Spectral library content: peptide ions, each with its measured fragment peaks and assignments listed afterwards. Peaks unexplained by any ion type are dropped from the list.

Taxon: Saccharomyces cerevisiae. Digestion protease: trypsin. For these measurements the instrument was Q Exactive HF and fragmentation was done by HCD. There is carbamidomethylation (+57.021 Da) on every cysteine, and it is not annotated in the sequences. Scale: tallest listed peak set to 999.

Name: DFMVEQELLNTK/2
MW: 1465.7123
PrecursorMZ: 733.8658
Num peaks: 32
120.081 423 immonium F
129.103 143 y1-H2O
130.087 53 y1-NH3
147.113 125 y1
201.123 74 internal VE-CO
203.121 172 internal MV-CO
216.098 51 internal NT
229.118 52 internal VE
231.116 73 internal MV
235.108 803 a2
248.161 116 y2
263.103 999 b2
345.177 82 y3-NH3
362.204 350 y3
369.139 88 internal EQE-H2O
371.194 54 internal QEL
387.150 66 internal EQE
394.143 366 b3
475.289 250 y4
493.213 54 b4
500.237 47 internal EQEL
588.374 198 y5
717.418 174 y6
827.461 53 y7-H2O
828.447 147 y7-NH3
845.475 183 y7
956.507 126 y8-H2O
957.497 94 y8-NH3
974.518 601 y8
1056.560 59 y9-NH3
1073.585 357 y9
1204.627 114 y10
Confidence in the match: 0.99

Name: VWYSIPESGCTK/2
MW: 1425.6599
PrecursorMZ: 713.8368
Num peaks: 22
136.074 43 immonium Y
159.092 75 immonium W
258.161 182 a2
286.155 358 b2
322.154 31 internal WY-CO
350.148 24 internal WY
408.191 34 y3
419.170 62 internal WYS-H2O
437.182 23 internal WYS
449.222 35 b3
465.214 51 y4
518.240 107 b4-H2O
531.186 28 internal PESGC
536.249 28 b4
552.245 160 y5
681.288 32 y6
760.335 69 y7-H2O
778.341 999 y7
891.431 82 y8
978.458 160 y9
1123.515 27 y10-H2O
1141.523 233 y10
Confidence in the match: 0.99

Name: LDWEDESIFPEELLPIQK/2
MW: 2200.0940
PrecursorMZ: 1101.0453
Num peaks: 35
120.081 186 immonium F
129.102 70 y1-H2O
147.113 55 y1
159.092 293 immonium W
183.150 50 internal LP-CO
201.124 80 a2
211.145 49 internal LP
227.103 41 internal PE
229.119 52 b2
245.078 37 internal ED
257.163 39 y2-H2O
258.146 89 y2-NH3
275.171 84 y2
302.116 53 internal DW
316.129 80 internal WE
339.206 71 internal PIQ
356.148 62 internal PEE
374.120 35 internal EDE
415.193 67 b3
431.155 97 internal DWE
469.231 71 internal PEEL
485.309 999 y4
544.237 81 b4
546.185 36 internal DWED
598.392 130 y5
659.276 45 b5
711.488 44 y6
788.317 41 b6
857.327 83 b7-H2O
875.328 79 b7
1066.616 468 y9
1213.686 371 y10
1326.781 78 y11
1413.810 97 y12
1657.878 59 y14
Confidence in the match: 0.90

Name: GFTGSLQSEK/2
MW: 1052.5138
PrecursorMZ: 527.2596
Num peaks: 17
120.081 412 immonium F
129.103 123 y1-H2O
130.086 44 y1-NH3
147.113 68 y1
177.102 999 a2
278.150 88 a3
288.134 73 b3-H2O
306.145 56 b3
587.300 46 y5-NH3
604.332 50 y5
691.354 146 b7
730.361 40 y7-H2O
731.347 41 y7-NH3
748.375 865 y7
778.383 109 b8
831.407 51 y8-H2O
849.422 447 y8
Confidence in the match: 0.90

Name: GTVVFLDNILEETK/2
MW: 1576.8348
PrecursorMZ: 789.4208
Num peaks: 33
120.081 727 immonium F
129.102 211 y1-H2O
130.087 68 y1-NH3
147.113 166 y1
159.077 102 b2
171.149 115 internal VV-CO
173.129 148 internal TV-CO
199.144 74 internal VV
201.124 180 internal TV
215.139 131 internal LE-CO
219.150 150 internal VF-CO
229.118 116 internal LD
230.151 67 a3
240.134 999 b3-H2O
243.135 107 internal LE
247.144 102 internal VF
248.162 185 y2
258.145 412 b3
329.219 124 a4
343.162 102 internal LDN
357.214 163 b4
359.197 94 y3-H2O
377.204 98 y3
456.248 68 internal LDNI
488.236 76 y4-H2O
506.246 266 y4
619.331 294 y5
732.414 83 y6
846.458 246 y7
961.485 526 y8
1074.570 619 y9
1221.637 903 y10
1320.707 283 y11
Confidence in the match: 0.99